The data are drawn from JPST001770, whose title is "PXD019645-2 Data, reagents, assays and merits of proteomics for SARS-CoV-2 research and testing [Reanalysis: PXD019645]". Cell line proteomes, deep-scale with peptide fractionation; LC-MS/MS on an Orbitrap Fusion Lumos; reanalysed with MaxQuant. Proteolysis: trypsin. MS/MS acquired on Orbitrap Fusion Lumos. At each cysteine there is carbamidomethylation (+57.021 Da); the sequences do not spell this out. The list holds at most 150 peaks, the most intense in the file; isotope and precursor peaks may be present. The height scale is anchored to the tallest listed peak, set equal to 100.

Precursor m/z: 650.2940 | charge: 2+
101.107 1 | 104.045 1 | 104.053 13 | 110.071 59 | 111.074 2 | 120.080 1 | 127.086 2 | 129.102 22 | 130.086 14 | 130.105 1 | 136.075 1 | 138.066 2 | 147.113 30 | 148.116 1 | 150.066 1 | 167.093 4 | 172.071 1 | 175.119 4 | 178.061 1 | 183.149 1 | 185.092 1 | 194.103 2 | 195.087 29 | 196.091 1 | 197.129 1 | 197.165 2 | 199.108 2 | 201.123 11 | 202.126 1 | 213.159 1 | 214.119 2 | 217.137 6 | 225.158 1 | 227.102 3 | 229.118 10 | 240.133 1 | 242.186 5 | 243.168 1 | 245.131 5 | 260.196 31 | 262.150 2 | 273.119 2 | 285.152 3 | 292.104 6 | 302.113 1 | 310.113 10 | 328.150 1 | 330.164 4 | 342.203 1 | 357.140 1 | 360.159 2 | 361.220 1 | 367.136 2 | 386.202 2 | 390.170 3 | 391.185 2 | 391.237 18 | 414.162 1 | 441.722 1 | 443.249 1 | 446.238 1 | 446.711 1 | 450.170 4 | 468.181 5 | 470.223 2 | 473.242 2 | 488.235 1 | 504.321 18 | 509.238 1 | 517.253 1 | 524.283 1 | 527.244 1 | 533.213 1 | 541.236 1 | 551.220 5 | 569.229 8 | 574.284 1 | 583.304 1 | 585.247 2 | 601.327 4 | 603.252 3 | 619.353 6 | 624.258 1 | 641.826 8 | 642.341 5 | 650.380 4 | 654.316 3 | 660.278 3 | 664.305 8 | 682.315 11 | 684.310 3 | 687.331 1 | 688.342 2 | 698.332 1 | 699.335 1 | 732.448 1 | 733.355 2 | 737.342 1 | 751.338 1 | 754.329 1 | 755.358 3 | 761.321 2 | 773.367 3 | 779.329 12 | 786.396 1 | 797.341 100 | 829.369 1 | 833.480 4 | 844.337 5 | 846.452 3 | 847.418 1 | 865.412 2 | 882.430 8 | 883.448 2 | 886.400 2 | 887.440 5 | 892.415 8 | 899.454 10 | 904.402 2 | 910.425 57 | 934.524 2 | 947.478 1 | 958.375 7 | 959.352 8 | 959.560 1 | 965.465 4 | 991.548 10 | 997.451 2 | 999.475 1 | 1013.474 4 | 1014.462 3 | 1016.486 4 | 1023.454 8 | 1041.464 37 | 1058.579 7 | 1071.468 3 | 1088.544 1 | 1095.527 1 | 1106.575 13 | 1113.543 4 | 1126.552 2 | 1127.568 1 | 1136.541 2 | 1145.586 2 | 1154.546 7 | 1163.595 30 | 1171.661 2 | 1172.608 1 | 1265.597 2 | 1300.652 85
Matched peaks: 175.119 is y1, 262.150 is y2, 361.220 is y3, 524.283 is y4, 684.310 is y5, 844.337 is y6, 958.375 is y7, 1071.468 is y8, 229.118 is b2, 342.203 is b3, 414.162 is y6-NH3²⁺, 201.123 is a2, 136.075 is imm(Y), 202.126 is a2 iso1
Possible sequences:
1) DLINCCYVSR (90%)
PTMs: only the fixed ones | Precursor mass error: -1.0 ppm | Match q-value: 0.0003 | Neutral mass: 1298.573 Da